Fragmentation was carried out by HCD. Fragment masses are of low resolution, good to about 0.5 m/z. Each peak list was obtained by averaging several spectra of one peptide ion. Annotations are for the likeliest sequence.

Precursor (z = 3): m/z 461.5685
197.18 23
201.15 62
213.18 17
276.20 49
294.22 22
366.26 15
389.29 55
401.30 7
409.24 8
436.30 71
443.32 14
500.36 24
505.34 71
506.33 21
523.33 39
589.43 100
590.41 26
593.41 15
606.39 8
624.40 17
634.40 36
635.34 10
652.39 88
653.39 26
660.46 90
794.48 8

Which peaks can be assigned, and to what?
[(276.20, "y2"), (294.22, "b3"), (366.26, "y7(2+)"), (389.29, "y3"), (436.30, "b5"), (500.36, "y4-18"), (505.34, "b6-18"), (506.33, "b6-18 M+1"), (523.33, "b6"), (589.43, "y5"), (590.41, "y5 M+1"), (634.40, "b7-18"), (635.34, "b7-18 M+1"), (652.39, "b7"), (653.39, "b7 M+1"), (660.46, "y6"), (794.48, "b9")]

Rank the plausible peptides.
HVGAASEAAAELEK (confidence 0.99)